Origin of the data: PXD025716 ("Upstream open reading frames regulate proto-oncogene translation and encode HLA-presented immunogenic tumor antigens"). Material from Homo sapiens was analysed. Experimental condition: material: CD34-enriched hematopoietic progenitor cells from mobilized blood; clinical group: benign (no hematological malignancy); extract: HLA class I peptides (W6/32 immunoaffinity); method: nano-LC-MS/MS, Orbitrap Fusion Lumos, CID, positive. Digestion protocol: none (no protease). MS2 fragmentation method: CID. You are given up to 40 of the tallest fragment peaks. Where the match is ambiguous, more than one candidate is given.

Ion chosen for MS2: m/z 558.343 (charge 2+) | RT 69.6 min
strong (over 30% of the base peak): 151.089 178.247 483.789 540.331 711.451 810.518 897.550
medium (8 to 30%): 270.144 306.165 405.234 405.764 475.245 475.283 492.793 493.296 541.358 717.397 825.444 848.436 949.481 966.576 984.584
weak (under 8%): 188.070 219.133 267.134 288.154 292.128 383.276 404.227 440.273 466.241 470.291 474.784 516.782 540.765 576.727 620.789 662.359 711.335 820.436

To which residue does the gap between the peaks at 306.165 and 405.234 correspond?
Subtraction gives 99.069, which matches the residue mass of valine (V) (99.068).

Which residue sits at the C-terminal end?
Leucine or isoleucine (L/I)

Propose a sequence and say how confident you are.
1. RLISQIVSSI (very high, 99%)

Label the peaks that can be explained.
- y2, 219.13
- y3-H2O, 288.15
- y3, 306.17
- b3, 383.28
- y4, 405.23
- b7(2+), 405.76
- b8-H2O(2+), 440.27
- b9-H2O(2+), 483.79
- b9(2+), 492.79
- b6, 711.45
- b7, 810.52
- b8, 897.55
- b9-H2O, 966.58
- b9, 984.58
Likely also present: KQFPTAFEF, charge 2, m/z 557.78; its peaks: b3 404.23, y6 711.34, b7 820.44, b8 949.48